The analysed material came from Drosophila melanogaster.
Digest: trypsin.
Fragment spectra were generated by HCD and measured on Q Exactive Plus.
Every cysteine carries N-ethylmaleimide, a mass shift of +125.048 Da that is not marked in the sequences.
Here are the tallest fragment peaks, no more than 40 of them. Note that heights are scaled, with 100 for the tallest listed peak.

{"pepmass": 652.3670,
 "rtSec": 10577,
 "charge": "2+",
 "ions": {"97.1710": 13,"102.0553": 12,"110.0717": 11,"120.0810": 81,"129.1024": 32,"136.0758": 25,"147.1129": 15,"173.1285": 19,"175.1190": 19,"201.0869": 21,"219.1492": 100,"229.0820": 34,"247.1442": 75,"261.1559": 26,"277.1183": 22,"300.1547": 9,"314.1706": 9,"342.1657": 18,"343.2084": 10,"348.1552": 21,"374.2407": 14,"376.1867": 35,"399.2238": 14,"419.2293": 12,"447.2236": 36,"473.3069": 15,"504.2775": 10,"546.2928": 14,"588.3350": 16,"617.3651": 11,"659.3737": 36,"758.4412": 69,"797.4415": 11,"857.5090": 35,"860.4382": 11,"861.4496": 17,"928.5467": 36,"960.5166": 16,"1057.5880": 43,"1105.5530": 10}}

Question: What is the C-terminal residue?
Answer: Lysine, written K.

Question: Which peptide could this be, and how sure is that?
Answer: VFEAVVADVLNK (0.99)

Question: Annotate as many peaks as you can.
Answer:
- imm(E), 102.0553
- imm(F), 120.0810
- y1-H2O, 129.1024
- y1, 147.1129
- EA internal, 201.0869
- a2, 219.1492
- b2, 247.1442
- y2, 261.1559
- FE internal, 277.1183
- EAV internal, 300.1547
- FEA internal, 348.1552
- y3, 374.2407
- b3, 376.1867
- EAVV internal, 399.2238
- a4, 419.2293
- b4, 447.2236
- y4, 473.3069
- b5, 546.2928
- y5, 588.3350
- y6, 659.3737
- y7, 758.4412
- y8, 857.5090
- y9, 928.5467
- y10, 1057.5880

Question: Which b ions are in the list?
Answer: b2, b3, b4 and b5.

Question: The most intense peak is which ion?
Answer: The peak at m/z 219.1492 comes from a2, that is, the first 2 residues (VF), charge 1+, minus CO.

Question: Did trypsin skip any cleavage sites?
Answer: No site was missed.

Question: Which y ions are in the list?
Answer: y1, y2, y3, y4, y5, y6, y7, y8, y9 and y10.